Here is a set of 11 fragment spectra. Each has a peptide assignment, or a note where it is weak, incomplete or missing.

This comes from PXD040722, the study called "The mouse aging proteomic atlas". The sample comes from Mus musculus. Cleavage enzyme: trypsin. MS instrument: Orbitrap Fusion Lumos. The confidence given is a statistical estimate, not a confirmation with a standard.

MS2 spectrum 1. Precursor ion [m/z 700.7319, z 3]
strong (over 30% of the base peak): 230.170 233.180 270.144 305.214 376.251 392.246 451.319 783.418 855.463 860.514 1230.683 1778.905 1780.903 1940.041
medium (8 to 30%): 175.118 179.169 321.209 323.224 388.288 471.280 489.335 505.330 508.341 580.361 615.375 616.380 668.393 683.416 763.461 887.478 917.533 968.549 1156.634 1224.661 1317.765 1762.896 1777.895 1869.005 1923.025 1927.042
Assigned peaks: 305.214 = tag ion; 451.319 = y1; 783.418 = b4; 392.246 = b1; 1317.765 = y5; 505.330 = b2; 668.393 = b3; 580.361 = y2
Top hit: [TMTpro]-SLYDSW[Dioxidation]K[TMTpro]EK[TMTpro] (high)

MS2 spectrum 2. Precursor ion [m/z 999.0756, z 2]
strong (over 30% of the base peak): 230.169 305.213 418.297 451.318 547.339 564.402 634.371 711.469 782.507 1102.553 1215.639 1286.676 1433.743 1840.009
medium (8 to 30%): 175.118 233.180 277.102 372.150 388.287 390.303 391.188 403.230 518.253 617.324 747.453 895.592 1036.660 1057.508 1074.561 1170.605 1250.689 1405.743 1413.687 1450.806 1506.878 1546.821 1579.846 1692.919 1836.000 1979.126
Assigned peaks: 451.318 = y1; 1102.553 = b7; 1286.676 = b9; 418.297 = b1; 1215.639 = b8; 711.469 = y3; 1433.743 = b10; 782.507 = y4; 564.402 = y2; 305.213 = tag ion; 547.339 = b2; 634.371 = b3; 390.303 = a1; 1546.821 = b11; 1579.846 = y11; 1074.561 = a7; 895.592 = y5; 1450.806 = y10; 1250.689 = y8; 1405.743 = a10; 747.453 = b4
Top hit: [TMTpro]-IESLN[Ammonia-loss]EEIAFLK[TMTpro] (moderate)

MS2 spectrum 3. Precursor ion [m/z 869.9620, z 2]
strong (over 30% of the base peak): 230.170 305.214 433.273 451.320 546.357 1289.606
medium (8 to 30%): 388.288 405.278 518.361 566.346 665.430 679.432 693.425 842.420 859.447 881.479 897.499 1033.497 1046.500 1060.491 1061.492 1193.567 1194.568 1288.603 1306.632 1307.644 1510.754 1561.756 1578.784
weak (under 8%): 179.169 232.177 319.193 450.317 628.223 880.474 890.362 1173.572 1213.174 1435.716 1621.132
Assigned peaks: 433.273 = b1; 451.320 = y1; 546.357 = b2; 305.214 = tag ion; 693.425 = b3; 566.346 = y2; 405.278 = a1; 518.361 = a2; 1046.500 = y5; 665.430 = a3; 1060.491 = b5; 679.432 = y3; 897.499 = y4; 842.420 = b4; 1193.567 = y6; 1288.603 = b7; 880.474 = y4-NH3; 1173.572 = b6; 628.223 = int. LFC[+45.9877]W[+31.9898]
Top hit: [+304.2071]-QLFC[+45.9877]W[+31.9898]LDK[+304.2071] (very low); alternatively [+304.2071]-QLFC[+45.9877]W[+31.9898]IDK[+304.2071] (very low)
Mass alone cannot separate the I and L versions.

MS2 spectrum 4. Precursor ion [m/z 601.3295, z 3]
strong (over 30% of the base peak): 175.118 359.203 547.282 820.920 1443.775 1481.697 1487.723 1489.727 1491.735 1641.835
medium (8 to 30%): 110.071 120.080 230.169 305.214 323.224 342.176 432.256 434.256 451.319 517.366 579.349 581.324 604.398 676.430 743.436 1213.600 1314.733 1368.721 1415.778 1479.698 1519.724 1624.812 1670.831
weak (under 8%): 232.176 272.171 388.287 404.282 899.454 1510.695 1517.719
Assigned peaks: 359.203 = y3; 1443.775 = b7; 175.118 = y1; 1368.721 = y9; 434.256 = b1; 305.214 = tag ion; 342.176 = y3-NH3; 1314.733 = b6; 1415.778 = a7; 581.324 = b2; 120.080 = imm(F)
Top hit: [TMTpro]-EFFN[Ammonia-loss]GK[TMTpro]EPSR (low)

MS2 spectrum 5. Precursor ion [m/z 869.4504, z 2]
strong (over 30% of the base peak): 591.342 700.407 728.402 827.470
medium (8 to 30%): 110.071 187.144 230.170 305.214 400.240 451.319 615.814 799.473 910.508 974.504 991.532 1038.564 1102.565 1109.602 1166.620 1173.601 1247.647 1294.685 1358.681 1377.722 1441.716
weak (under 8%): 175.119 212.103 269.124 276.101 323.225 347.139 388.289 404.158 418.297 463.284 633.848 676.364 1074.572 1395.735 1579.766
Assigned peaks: 728.402 = b4; 827.470 = b5; 591.342 = b3; 700.407 = a4; 1102.565 = b7; 974.504 = b6; 1173.601 = b8; 910.508 = b6-CH4SO; 1109.602 = b8-CH4SO; 110.071 = imm(H); 1038.564 = b7-CH4SO; 305.214 = tag ion; 1358.681 = b10; 615.814 = b9²⁺; 1294.685 = b10-CH4SO; 799.473 = a5; 1166.620 = b9-CH4SO; 1441.716 = b11-H2O; 276.101 = int. M[Oxidation]Q; 1395.735 = b11-CH4SO; 1074.572 = a7; 463.284 = b2; 347.139 = int. M[Oxidation]QA; 404.158 = int. M[Oxidation]QAG
Top hit: [TMTpro]-GTQHVM[Oxidation]QAGQTLF (very high)

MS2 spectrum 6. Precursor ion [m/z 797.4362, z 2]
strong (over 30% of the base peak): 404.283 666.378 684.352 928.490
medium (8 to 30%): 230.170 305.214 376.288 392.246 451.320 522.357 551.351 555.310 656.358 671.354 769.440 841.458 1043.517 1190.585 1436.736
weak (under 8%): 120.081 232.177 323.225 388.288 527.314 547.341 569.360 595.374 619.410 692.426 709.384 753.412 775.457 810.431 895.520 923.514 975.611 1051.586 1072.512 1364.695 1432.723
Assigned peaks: 404.283 = b1; 928.490 = y6; 666.378 = b3; 451.320 = y1; 305.214 = tag ion; 376.288 = a1; 671.354 = y3; 1043.517 = y7; 551.351 = b2; 1190.585 = y8; 522.357 = y2; 841.458 = y5; 923.514 = b6; 810.431 = b5; 120.081 = imm(F); 753.412 = b4; 895.520 = a6; 1072.512 = b7
Top hit: [+304.2071]-VFN[+0.9840]SGIC[+45.9877]AK[+304.2071] (high)

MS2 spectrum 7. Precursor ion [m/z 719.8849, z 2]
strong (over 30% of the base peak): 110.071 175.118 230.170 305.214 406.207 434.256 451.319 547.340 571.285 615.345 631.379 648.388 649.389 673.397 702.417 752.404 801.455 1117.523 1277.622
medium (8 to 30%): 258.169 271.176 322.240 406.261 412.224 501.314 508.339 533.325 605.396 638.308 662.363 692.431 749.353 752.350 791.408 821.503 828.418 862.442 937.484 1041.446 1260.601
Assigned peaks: 801.455 = y7; 175.118 = y1; 305.214 = tag ion; 271.176 = y2-NH3; 752.350 = b3; 638.308 = b2
Top hit: [TMTpro]-W[Dioxidation]DNLTGQLR (low)

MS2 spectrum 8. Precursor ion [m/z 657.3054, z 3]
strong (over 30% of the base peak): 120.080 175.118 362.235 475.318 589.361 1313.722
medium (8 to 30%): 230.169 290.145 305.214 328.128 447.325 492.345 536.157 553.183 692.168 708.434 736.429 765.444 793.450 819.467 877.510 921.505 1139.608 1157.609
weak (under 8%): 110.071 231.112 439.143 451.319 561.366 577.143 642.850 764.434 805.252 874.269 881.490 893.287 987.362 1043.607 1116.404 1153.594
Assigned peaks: 589.361 = b3; 120.080 = imm(F); 175.118 = y1; 475.318 = b2; 362.235 = b1; 536.157 = y4-NH3; 290.145 = y2; 819.467 = b5-H2O; 447.325 = a2; 553.183 = y4; 736.429 = b4; 692.168 = y5; 708.434 = a4; 305.214 = tag ion; 874.269 = y7-H2O; 987.362 = y8-H2O; 439.143 = y3; 561.366 = a3; 1116.404 = y9-NH3; 805.252 = y6
Top hit: [TMTpro]-GINFTQLSIDNC[Methylthio]DR with an aluminium ion in place of three protons (+23.958 Da); the site is not settled (low)

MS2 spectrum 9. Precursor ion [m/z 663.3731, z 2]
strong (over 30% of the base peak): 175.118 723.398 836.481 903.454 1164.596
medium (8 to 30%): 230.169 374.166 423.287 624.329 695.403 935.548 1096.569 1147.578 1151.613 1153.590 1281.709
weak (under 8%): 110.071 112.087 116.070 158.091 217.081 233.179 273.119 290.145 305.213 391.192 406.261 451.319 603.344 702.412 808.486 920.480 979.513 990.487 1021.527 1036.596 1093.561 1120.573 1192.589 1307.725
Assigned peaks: 175.118 = y1; 903.454 = y7-NH3; 836.481 = b4; 723.398 = b3; 1151.613 = b7; 624.329 = b2; 935.548 = b5; 374.166 = y3-NH3; 695.403 = a3; 406.261 = b1; 273.119 = y2-NH3; 391.192 = y3; 603.344 = y5; 158.091 = y1-NH3; 702.412 = y6; 290.145 = y2; 305.213 = tag ion; 920.480 = y7; 1036.596 = b6; 808.486 = a4; 112.087 = imm(R-NH3); 217.081 = int. TD
Top hit: [TMTpro]-TW[Dioxidation]VLVTDR (high)

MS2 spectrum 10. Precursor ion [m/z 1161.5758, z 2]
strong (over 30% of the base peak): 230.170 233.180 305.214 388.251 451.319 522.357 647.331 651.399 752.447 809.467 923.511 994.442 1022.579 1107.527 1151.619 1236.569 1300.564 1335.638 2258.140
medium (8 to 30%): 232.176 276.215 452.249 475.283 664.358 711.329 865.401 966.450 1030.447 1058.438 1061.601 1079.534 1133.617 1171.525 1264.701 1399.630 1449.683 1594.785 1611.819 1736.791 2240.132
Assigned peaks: 451.319 = y1; 522.357 = y2; 1236.569 = b8-CH4SO; 809.467 = y5; 923.511 = y6; 647.331 = b4-CH4SO; 305.214 = tag ion; 994.442 = b6-CH4SO; 1335.638 = b9-CH4SO; 1022.579 = y7; 1107.527 = b7-CH4SO; 1300.564 = b8; 651.399 = y3; 752.447 = y4; 1151.619 = y8; 452.249 = b1; 1058.438 = b6; 711.329 = b4; 1449.683 = b10-CH4SO; 1399.630 = b9; 1264.701 = y9; 1171.525 = b7; 475.283 = b2-CH4SO; 1611.819 = y11; 865.401 = b5-CH4SO; 1030.447 = a6; 1736.791 = b13-CH4SO; 1594.785 = y11-NH3; 1133.617 = y8-H2O
Top hit: [TMTpro]-M[Oxidation]SGDW[Dioxidation]ELEVNGTEAK[TMTpro] (high)

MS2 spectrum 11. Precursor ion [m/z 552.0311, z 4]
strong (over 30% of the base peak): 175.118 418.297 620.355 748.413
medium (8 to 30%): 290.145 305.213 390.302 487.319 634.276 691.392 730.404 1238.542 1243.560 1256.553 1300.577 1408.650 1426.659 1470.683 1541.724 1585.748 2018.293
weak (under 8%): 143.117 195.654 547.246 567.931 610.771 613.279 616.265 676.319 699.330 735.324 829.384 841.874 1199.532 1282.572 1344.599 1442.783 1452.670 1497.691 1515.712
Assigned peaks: none made
Top hit: none found